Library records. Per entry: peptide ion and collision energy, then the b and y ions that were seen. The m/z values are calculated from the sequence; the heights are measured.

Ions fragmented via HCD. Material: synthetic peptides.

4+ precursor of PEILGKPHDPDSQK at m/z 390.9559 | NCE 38
147.113	16	y1
227.103	100	b2
275.171	4	y2
287.645	11	y5^2
291.504	3	b8^3
329.847	3	b9^3
340.187	39	b3
362.198	24	b10^3
362.203	24	y3
413.688	8	y7^2
436.753	2	b8^2
453.271	2	b4
462.215	9	y8^2
477.230	16	y4
494.267	4	b9^2
510.292	2	b5
574.283	31	y5
689.310	6	y6
826.369	2	y7
923.422	4	y8

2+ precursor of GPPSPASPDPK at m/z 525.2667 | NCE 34
147.113	66	y1
155.081	70	b2
244.166	78	y2
339.166	10	b4
448.230	9	y9^2
456.245	18	y4
594.288	11	b7
711.367	52	y7
798.399	22	y8
895.452	100	y9

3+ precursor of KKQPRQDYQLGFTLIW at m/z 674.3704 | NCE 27
129.102	10	b2^2
205.097	64	y1
318.181	21	y2
586.812	2	b9^2
643.354	7	b10^2
671.865	5	b11^2
745.399	10	b12^2
795.923	34	b13^2
852.465	100	b14^2
909.007	80	b15^2
947.005	2	y15^2

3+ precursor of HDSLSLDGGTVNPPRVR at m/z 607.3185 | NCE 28
175.119	7	y1
253.093	50	b2
312.701	5	y5^2
340.125	7	b3
369.722	2	y6^2
419.256	1	y7^2
453.209	7	b4
526.802	54	y10^2
540.241	3	b5
584.315	11	y11^2
624.394	7	y5
640.857	11	y12^2
653.325	3	b6
684.373	30	y13^2
738.437	4	y6
740.915	16	y14^2
768.352	11	b7
784.431	100	y15^2
823.418	3	b16^2
841.945	82	y16^2
882.395	3	b9
983.443	3	b10
1082.511	1	b11
1196.554	1	b12

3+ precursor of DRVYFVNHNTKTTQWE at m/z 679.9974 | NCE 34
148.060	86	y1
272.135	19	b2
334.140	100	y2
341.171	6	b5^2
371.204	12	b3
390.706	2	b6^2
447.727	2	b7^2
462.198	3	y3
516.257	48	b8^2
534.267	41	b4
572.773	10	y9^2
573.278	70	b9^2
623.802	53	b10^2
629.794	2	y10^2
679.328	36	y11^2
681.336	56	b5
687.849	29	b11^2
738.373	15	b12^2
780.404	61	b6
788.897	18	b13^2
792.389	6	y6
852.926	29	b14^2
893.436	8	y7
894.447	90	b7
1007.479	8	y8
1031.506	14	b8
1144.538	2	y9
1145.549	5	b9

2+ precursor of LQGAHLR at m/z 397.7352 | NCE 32
175.119	32	y1
242.150	11	b2
248.653	4	y4^2
277.164	6	y5^2
288.203	11	y2
299.171	4	b3
341.193	3	y6^2
425.262	10	y3
496.299	8	y4
553.320	100	y5
681.379	21	y6

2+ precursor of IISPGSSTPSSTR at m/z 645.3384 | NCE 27
175.119	1	y1
227.175	22	b2
276.167	1	y2
314.207	14	b3
411.260	1	b4
440.212	1	y9^2
450.231	1	y4
468.282	1	b5
488.738	89	y10^2
532.254	100	y11^2
547.283	12	y5
555.314	1	b6
588.796	1	y12^2
648.331	4	y6
735.363	6	y7
743.393	1	b8
822.395	5	y8
879.417	8	y9
976.469	35	y10
1063.501	39	y11
1176.585	1	y12

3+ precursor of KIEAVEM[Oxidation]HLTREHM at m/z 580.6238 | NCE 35
150.058	87	y1
242.186	25	b2
287.117	40	y2
371.229	14	b3
416.160	9	y3
462.229	25	y7^2
535.747	19	y8^2
541.334	10	b5
572.261	22	y4
600.268	10	y9^2
649.803	16	y10^2
673.309	100	y5
685.321	41	y11^2
749.842	62	y12^2
786.393	91	y6
806.385	60	y13^2
817.412	11	b7
923.452	57	y7
1070.487	11	y8

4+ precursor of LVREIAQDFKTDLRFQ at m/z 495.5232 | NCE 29
147.076	9	y1
185.134	4	b3^2
213.160	13	b2
249.655	17	b4^2
282.169	1	y4^2
294.145	10	y2
306.197	15	b5^2
341.716	9	b6^2
369.261	7	b3
390.206	3	y6^2
405.745	4	b7^2
433.223	5	y10^3
450.246	14	y3
454.253	32	y7^2
456.902	3	y11^3
463.259	4	b8^2
498.303	54	b4
527.788	76	y8^2
536.793	1	b9^2
562.649	8	b14^3
563.330	56	y4
585.301	84	y9^2
589.644	69	y14^3
611.388	70	b5
622.667	100	y15^3
649.330	64	y10^2
678.357	25	y5
682.425	46	b6
684.849	52	y11^2
708.878	3	b12^2
741.391	1	y12^2
779.405	58	y6
805.912	1	y13^2
810.483	2	b7
907.500	11	y7
925.510	3	b8
1054.568	4	y8
1072.579	1	b9
1169.595	2	y9

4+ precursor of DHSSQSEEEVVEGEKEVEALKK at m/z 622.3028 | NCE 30
147.113	18	y1
230.168	3	y4^2
253.093	13	b2
275.208	12	y2
278.112	3	b5^2
321.628	3	b6^2
340.125	6	b3
386.149	3	b7^2
388.292	4	y3
427.157	6	b4
450.670	7	b8^2
453.589	8	y12^3
459.329	7	y4
472.792	3	y8^2
486.612	5	y13^3
515.191	12	b9^2
555.216	27	b5
564.726	3	b10^2
565.824	40	y10^2
572.640	4	y15^3
588.372	7	y5
630.346	54	y11^2
642.248	23	b6
679.880	100	y12^2
729.414	57	y13^2
771.290	23	b7
793.935	47	y14^2
816.483	5	y7
858.457	49	y15^2
900.333	20	b8
922.978	8	y16^2
966.494	8	y17^2
1029.376	25	b9
1128.444	8	b10
1130.642	5	y10
1259.684	3	y11

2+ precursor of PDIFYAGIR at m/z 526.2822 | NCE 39
175.119	19	y1
213.087	100	b2
288.203	1	y2
326.171	19	b3
345.224	8	y3
416.262	18	y4
473.239	2	b4
579.325	40	y5
726.393	53	y6
839.477	31	y7
954.504	35	y8

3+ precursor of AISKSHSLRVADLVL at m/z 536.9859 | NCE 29
132.102	30	y1
185.128	3	b2
231.170	5	y2
272.160	1	b3
400.255	1	b4
487.287	1	b5
490.785	1	b9^2
540.320	1	b10^2
575.838	2	b11^2
624.346	4	b6
633.352	58	b12^2
689.894	100	b13^2
712.915	1	y13^2
739.428	33	b14^2
769.457	2	y14^2
980.564	1	b9
1378.780	1	b13

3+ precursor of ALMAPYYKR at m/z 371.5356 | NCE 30
175.119	16	y1
185.128	11	b2
303.214	4	y2
315.174	4	y4^2
316.169	1	b3
363.700	100	y5^2
399.219	15	y6^2
464.739	2	y7^2
466.277	33	y3
629.341	43	y4
726.393	66	y5
797.430	13	y6
928.471	2	y7